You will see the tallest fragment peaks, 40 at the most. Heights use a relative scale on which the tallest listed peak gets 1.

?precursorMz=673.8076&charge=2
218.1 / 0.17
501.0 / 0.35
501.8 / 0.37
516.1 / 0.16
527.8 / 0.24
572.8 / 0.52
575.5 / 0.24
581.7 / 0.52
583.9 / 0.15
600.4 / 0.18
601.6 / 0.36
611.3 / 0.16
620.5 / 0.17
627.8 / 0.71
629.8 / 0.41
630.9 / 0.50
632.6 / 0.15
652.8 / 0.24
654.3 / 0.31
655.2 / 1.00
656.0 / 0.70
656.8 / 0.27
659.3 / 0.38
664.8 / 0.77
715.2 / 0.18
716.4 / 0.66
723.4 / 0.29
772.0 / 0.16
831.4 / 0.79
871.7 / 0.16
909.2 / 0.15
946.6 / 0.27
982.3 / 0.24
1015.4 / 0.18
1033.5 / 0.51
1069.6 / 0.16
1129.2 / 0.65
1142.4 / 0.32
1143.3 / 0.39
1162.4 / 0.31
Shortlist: {"ALESDDPNSAEAK": "99%"}
Elemental formula: C54H87N15O25
Monoisotopic mass: 1345.5998 Da
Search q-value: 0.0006
From protein: Elongation factor Tu (tuf, A0ABQ0E6E8)
Observed mass: 1345.601 Da
Labelled peaks: y2 at 218.1; b5 at 516.1; y11++ at 581.7; parent-H2O++ at 664.8; y7 at 716.4; y8 at 831.4; y9 at 946.6; b10-H2O at 982.3; y10-H2O at 1015.4; y10 at 1033.5; b11 at 1129.2; y11 at 1162.4

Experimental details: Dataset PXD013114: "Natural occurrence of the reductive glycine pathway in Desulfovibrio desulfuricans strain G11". Biological source: Desulfovibrio falkowii. Experimental condition: strain: G11 (DSM 7057); material: cells; medium: heterotrophic (acetate/H2/CO2/sulphate); time: late exponential phase. Proteolytic enzyme: trypsin. Which instrument and fragmentation? LTQ Orbitrap and CID. Fragments were measured at unit resolution, so match them within 0.5 m/z.